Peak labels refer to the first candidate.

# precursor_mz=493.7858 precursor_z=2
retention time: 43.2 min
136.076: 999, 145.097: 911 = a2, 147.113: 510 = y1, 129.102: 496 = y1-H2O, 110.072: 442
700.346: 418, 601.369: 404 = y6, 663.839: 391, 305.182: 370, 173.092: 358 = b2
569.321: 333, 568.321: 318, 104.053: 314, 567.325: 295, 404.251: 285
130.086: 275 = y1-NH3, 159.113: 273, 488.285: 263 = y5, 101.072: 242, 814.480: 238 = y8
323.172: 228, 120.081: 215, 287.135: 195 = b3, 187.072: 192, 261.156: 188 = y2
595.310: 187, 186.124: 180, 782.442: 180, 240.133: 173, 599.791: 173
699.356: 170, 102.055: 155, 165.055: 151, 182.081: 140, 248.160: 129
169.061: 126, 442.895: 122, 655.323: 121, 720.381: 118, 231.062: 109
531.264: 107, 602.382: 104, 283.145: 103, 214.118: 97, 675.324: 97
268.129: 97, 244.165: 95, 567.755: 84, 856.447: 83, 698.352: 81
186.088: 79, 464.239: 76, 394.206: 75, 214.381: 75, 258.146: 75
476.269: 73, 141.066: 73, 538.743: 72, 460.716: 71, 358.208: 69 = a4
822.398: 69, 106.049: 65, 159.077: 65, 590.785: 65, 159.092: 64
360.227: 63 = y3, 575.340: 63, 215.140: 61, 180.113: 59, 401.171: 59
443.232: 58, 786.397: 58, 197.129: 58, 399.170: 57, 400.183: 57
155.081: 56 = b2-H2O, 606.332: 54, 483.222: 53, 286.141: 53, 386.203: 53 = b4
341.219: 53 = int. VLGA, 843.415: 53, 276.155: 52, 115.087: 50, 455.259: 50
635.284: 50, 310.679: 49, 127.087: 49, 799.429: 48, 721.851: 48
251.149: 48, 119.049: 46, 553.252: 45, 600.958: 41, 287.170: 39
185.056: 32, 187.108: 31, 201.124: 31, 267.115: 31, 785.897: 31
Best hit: TANVLGAVNK
Probability: 99%
Elemental formula: C42H75N13O14
Calculated monoisotopic mass: 985.5556 Da
Error: +1.4 ppm
Bonds covered: 7 of 9
Species: Mus musculus
Neutral mass: 985.557 Da

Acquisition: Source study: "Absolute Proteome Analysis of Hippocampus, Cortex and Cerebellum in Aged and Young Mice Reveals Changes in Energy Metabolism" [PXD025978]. Species sampled: Mus musculus. For digestion, trypsin was used. Setup: Q Exactive HF, HCD.